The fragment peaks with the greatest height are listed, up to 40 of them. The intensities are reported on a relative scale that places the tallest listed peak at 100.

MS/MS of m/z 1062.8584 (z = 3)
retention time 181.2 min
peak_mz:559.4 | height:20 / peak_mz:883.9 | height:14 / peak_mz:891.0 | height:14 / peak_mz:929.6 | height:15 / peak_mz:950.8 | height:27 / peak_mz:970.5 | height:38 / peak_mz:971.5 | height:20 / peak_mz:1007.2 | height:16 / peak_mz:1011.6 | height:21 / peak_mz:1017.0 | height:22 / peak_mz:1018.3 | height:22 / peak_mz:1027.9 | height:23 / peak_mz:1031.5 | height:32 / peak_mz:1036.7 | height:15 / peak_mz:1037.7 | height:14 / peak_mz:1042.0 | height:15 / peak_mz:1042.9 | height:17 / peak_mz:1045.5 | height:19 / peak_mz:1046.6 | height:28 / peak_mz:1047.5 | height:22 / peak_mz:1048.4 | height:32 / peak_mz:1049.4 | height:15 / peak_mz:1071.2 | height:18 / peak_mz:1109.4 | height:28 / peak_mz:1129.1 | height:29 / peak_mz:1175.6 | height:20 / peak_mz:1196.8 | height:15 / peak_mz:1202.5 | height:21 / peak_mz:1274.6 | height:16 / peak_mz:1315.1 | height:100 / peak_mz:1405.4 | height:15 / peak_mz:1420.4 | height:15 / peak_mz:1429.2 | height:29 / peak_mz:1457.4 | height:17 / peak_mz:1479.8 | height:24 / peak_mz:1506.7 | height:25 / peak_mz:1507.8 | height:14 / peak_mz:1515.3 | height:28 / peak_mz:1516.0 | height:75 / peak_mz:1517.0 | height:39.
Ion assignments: 970.5 y6, 883.9 y12++, 1071.2 y15++ +EVF, 1202.5 y17++ +FD, 559.4 b3 +(tmt)-TNN, 1046.6 b7, 1175.6 b8 +E, 1274.6 b9 +V, 1109.4 b16++, 971.5 y6 13C, 1047.5 b7 13C
Peptide: (tmt)-TNNPQFDEVFYFEVTRPC(cam)SYSK(tmt) [very likely, 90%]
Modified residues: a TMT 6/10/11-plex tag on the N-terminus, carbamidomethylation on C18 and a TMT 6/10/11-plex tag on K22
Precursor mass error: -0.0 ppm
Bond coverage: 7 of 21
Organism: Homo sapiens
Observed mass: 3185.553 Da

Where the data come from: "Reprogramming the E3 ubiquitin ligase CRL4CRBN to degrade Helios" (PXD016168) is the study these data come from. Material from Homo sapiens was analysed. Digested with trypsin. Run on Orbitrap Fusion Lumos, fragmented with CID. MS2 resolution: low (0.5 m/z tolerance).